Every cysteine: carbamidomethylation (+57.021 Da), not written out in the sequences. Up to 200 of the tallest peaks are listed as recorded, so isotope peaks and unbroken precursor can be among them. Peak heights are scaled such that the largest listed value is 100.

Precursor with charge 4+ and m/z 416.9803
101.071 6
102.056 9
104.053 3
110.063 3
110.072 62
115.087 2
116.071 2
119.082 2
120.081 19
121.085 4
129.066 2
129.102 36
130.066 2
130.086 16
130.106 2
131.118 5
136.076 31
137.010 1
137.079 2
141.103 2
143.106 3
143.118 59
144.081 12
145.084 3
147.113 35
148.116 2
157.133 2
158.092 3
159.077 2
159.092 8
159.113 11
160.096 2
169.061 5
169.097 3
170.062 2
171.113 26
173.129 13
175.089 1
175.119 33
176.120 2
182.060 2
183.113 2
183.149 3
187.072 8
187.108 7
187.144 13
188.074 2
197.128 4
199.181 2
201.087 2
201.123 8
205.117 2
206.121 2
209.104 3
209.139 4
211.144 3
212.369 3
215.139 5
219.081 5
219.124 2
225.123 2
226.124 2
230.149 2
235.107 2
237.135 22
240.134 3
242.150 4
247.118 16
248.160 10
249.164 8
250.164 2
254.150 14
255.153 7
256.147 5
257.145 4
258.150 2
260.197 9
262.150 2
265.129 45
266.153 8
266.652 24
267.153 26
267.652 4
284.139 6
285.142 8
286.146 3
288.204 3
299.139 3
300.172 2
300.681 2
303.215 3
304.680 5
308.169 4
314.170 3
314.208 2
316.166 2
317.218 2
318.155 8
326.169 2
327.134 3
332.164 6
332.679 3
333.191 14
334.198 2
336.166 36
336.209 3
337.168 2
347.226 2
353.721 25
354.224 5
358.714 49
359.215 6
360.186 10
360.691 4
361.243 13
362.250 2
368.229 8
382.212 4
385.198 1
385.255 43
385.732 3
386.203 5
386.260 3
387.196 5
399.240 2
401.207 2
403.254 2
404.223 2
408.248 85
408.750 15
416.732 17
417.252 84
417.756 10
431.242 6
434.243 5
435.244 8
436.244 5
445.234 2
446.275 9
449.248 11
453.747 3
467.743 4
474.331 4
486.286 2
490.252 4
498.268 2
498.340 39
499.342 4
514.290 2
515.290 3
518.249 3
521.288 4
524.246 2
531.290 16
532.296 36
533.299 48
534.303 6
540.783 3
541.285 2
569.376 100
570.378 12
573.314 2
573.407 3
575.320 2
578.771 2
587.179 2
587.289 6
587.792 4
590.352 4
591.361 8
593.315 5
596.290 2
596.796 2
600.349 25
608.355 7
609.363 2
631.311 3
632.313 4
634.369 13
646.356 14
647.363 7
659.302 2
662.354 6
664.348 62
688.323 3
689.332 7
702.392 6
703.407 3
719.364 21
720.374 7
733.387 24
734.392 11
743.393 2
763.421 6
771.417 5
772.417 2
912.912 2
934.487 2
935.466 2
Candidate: KQTIHYYEQITLK
Confidence: 0.90
PTMs: none
Molecular formula: C77H121N19O22
Calculated mass: 1663.8934 Da
Intensity explained: 15%
Bond coverage: 7 of 12
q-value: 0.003
Organism: Mus musculus
Observed mass: 1663.892 Da
Assignments: imm. H (110.072), y1-18 (129.102), y1 (147.113), imm. Y (136.076), b2-18^2 (120.081), y1-17 (130.086), y3 (361.243), y2 (260.197), imm. E (102.056), b5 (608.355), imm. Q (101.071), b9-18^2 (587.289), b5^2 (304.680), b6 (771.417), b5-18 (590.352), b7^2 (467.743), y4 (474.331), b9-18^2 13C (587.792), b2-17 (240.134), imm. Y 13C (137.079), b9^2 (596.290), y1 13C (148.116), b5 13C (609.363), y1-18 13C (130.106), b6 13C (772.417), y3 13C (362.250), b9^2 13C (596.796), b7 (934.487)
Looks chimeric with: AVAM[Oxidation]LWK [z=2] - b2 (171.113), b3 (242.150), y2 (333.191), y3 (446.275), y4 (593.315), y5 (664.348), y6 (763.421)

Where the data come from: Taxonomy: Mus musculus. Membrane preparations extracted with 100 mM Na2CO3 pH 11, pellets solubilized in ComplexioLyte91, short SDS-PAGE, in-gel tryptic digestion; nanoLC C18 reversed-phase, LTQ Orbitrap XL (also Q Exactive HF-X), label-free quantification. Recorded for this sample: genotype: wild type; material: intestine; extract: integral membrane fraction (carbonate-extracted); time: adult. Proteins were subjected to digestion with trypsin.